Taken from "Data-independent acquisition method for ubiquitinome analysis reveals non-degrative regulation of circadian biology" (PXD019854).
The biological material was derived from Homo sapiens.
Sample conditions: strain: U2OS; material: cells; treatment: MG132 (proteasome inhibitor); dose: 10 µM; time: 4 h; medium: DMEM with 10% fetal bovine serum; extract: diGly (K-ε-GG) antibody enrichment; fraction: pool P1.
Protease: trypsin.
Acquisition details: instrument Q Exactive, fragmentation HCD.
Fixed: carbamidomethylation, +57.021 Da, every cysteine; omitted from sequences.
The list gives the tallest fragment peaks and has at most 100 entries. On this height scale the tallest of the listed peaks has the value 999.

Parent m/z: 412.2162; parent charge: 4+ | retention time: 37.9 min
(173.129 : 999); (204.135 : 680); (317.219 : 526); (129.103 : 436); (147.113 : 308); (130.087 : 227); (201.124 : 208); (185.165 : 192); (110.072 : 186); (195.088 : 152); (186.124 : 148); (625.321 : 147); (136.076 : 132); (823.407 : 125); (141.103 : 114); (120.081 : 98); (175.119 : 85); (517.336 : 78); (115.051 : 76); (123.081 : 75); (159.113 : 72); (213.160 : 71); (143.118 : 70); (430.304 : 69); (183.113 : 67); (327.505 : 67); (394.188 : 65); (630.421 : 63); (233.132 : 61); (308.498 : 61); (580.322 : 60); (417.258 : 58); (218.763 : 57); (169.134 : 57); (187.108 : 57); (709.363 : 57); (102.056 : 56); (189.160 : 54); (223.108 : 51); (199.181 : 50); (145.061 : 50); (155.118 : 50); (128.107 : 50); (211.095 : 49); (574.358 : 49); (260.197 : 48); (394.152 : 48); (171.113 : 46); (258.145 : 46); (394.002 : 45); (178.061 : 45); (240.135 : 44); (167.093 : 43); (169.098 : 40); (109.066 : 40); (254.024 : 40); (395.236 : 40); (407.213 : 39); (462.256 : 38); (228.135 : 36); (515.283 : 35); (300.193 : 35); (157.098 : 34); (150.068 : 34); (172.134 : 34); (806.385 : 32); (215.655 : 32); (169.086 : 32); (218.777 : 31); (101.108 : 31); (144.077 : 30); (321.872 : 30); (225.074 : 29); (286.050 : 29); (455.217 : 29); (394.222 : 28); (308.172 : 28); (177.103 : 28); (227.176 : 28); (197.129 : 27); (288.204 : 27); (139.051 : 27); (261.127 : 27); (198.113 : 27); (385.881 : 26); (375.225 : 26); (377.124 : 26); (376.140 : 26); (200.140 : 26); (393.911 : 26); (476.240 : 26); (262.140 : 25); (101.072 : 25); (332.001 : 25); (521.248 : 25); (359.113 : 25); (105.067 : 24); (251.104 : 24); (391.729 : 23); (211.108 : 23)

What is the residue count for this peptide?
Length: 14 residues.

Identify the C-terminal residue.
The residue is lysine (K).

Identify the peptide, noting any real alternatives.
M[+15.9949]LM[+15.9949]HGK[+114.0429]EVGSIIGK
How sure: 99%
Competing matches: none close

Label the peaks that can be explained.
K immonium (101.108) | E immonium (102.056) | H immonium (110.072) | y1-H2O (129.103) | y1-NH3 (130.087) | y1 (147.113) | y3++ (159.113) | y2-H2O (186.124) | y2-NH3 (187.108) | b2-CH4SO (197.129) | y2 (204.135) | y4++ (215.655) | a2 (233.132) | int GSI-H2O (240.135) | int GSI (258.145) | b2 (261.127) | y3-NH3 (300.193) | y3 (317.219) | y4 (430.304) | y5 (517.336) | y6 (574.358)

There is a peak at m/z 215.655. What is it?
m/z 215.655, ion y4++, the last 4 residues (IIGK), charge 2+.

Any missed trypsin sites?
No, none.

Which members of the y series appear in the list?
y1, y2, y3, y4, y5 and y6.